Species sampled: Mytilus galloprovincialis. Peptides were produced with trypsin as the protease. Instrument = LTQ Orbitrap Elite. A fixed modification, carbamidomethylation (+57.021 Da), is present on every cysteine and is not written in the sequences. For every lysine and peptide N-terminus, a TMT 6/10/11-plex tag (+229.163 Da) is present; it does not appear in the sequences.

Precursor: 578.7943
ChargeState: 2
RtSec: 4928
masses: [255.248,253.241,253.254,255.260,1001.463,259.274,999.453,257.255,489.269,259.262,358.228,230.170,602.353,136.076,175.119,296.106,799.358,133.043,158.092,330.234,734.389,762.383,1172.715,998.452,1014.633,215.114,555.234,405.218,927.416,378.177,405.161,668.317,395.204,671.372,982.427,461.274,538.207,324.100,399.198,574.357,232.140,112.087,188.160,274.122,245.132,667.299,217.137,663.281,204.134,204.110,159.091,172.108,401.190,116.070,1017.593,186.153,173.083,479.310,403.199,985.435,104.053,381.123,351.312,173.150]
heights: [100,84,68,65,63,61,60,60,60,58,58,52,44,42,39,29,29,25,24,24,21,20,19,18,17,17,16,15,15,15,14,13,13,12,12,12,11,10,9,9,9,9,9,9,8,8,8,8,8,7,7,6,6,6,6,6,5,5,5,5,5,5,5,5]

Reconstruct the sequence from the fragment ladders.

The precursor ion at m/z 578.7943 carries charge 2+, so its neutral mass is 1155.574 Da.

y ions in order from the C-terminus, measured from water plus a proton (19.018):
y1 175.119: +156.101 = R
y2 232.140: +57.021 = G
y3 395.204: +163.064 = Y
y4 555.234: +160.030 = C(+57.02)
y5 668.317: +113.083 = L/I
y6 799.358: +131.041 = M
Beyond the last y ion, up to the whole peptide (MH+): 357.22 = Q with the terminal +229.16

b ladder, read from the N-terminal end, beginning with a proton (1.007):
b1 358.228: +357.221 = Q with the terminal +229.16
b2 489.269: +131.041 = M
b3 602.353: +113.084 = L/I
b4 762.383: +160.030 = C(+57.02)
Subtracting water and the last b ion from MH+: 376.19 = an unassigned stretch

Sequence matched: QMLCYGR (theoretical mass 1155.573 Da). The mass differences alone cannot distinguish L from I.

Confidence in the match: 99%
Identified fragments: 104.05 immonium M; 112.09 immonium R-17; 133.04 immonium C(cam); 136.08 immonium Y; 158.09 y1-17; 175.12 y1; 215.11 y2-17; 230.17 intact tag; 232.14 y2; 330.23 a1; 358.23 b1; 378.18 y3-17; 381.12 int CYG; 395.20 y3; 405.16 int MLC; 461.27 a2; 489.27 b2; 538.21 y4-17; 555.23 y4; 574.36 a3; 602.35 b3; 668.32 y5; 734.39 a4; 762.38 b4; 799.36 y6